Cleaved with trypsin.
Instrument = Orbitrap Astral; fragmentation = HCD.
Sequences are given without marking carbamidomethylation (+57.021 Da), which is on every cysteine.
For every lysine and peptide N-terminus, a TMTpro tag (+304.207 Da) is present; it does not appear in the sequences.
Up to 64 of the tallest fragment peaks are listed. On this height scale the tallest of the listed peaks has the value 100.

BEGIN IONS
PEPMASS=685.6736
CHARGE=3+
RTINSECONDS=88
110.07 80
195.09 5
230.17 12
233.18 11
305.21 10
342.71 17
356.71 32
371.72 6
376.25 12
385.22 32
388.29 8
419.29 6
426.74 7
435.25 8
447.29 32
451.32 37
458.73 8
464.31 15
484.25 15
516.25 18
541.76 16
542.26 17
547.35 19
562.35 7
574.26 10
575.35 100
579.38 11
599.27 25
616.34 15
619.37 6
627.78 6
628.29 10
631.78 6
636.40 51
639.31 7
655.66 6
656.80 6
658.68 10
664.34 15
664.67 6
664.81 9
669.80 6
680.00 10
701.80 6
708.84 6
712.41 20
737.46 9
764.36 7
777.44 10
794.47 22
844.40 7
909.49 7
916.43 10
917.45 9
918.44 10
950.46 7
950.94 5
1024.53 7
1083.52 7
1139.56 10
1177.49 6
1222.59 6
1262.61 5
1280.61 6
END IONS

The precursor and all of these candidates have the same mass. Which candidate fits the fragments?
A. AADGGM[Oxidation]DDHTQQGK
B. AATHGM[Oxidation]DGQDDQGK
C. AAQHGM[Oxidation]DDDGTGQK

The answer is C. The number of matched b and y ions is 4 for A, 4 for B and 15 for C.

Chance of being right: 99%
Peak labels: y1 +K at 451.32; y2 +Q at 579.38; y3 +G at 636.40; y5 +GT at 794.47; y6 +D at 909.49; y7 +D at 1024.53; y8 +D at 1139.56; b1 +A at 376.25; b2 +A at 447.29; b3 +Q at 575.35; b4 +H at 712.41; b4^2 at 356.71; b5^2 +G at 385.22; b6^2 +M[Oxidation] at 458.73; b7^2 +D at 516.25; y2-17 at 562.35; y3-17 at 619.37; y5-17 at 777.44; y9-64 at 1222.59; a2 at 419.29; a3 at 547.35; precursor-64^3 at 664.34; internal-HG at 195.09; immonium H at 110.07; whole tag at 305.21